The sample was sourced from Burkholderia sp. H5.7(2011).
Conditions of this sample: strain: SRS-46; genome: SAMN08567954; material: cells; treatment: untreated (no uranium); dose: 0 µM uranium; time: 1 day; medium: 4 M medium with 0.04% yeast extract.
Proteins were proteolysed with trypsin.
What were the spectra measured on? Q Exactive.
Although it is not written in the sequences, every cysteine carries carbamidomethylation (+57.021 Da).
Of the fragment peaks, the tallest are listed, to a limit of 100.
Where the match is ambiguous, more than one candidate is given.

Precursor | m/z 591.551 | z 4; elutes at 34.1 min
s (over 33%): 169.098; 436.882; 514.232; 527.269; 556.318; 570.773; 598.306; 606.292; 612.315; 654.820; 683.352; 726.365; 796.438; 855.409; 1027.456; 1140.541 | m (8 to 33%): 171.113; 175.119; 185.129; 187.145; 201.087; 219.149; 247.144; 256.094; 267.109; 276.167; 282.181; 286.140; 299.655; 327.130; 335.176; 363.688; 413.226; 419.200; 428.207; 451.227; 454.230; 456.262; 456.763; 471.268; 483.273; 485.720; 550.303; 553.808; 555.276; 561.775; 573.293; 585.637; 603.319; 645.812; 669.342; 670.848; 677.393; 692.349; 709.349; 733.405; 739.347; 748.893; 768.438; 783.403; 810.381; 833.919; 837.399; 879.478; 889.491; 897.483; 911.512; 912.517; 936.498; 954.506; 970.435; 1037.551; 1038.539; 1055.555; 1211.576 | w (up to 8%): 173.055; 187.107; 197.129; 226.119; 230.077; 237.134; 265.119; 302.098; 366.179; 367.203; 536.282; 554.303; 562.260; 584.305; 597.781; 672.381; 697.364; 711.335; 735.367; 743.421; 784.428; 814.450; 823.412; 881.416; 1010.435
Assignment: FVVHEALTGTPALGDEGAANHTR
Estimated probability: 99%
PTMs: none; Chemical formula: C102H159N31O34; Share of listed intensity explained: 75%; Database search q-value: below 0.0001; Protein match: N-succinylarginine dihydrolase (astB, A0AB73G461); Location: 159-181; Neutral mass: 2362.175 Da; Residues whose order the peaks leave open: F1-V2, V3-H4
What each peak is:
  169.098 int PA
  171.113 int LG
  173.055 int GD
  175.119 y1
  185.129 int AL
  201.087 int EA
  219.149 a2
  237.134 int VH
  247.144 b2
  267.109 int HE
  276.167 y2
  282.181 int PAL
  286.140 int LGD
  299.655 y5²⁺
  302.098 int GDE
  335.176 y6²⁺
  363.688 y7²⁺
  366.179 int VHE
  413.226 y3
  419.200 y8-H2O²⁺
  428.207 y8²⁺
  436.882 y13³⁺
  451.227 int HEAL
  454.230 int PALGD
  483.273 b4
  485.720 y9²⁺
  514.232 y10²⁺
  527.269 y4
  562.260 y11-NH3²⁺
  570.773 y11²⁺
  597.781 y12-NH3²⁺
  598.306 y5
  603.319 b12-H2O²⁺
  606.292 y12²⁺
  612.315 b5
  645.812 y13-H2O²⁺
  654.820 y13²⁺
  669.342 y6
  683.352 b6
  726.365 y7
  768.438 a7
  796.438 b7
  837.399 y8-H2O
  855.409 y8
  879.478 b8-H2O
  897.483 b8
  936.498 b9-H2O
  954.506 b9
  970.435 y9
  1010.435 y10-NH3
  1027.456 y10
  1037.551 b10-H2O
  1055.555 b10
  1140.541 y11
  1211.576 y12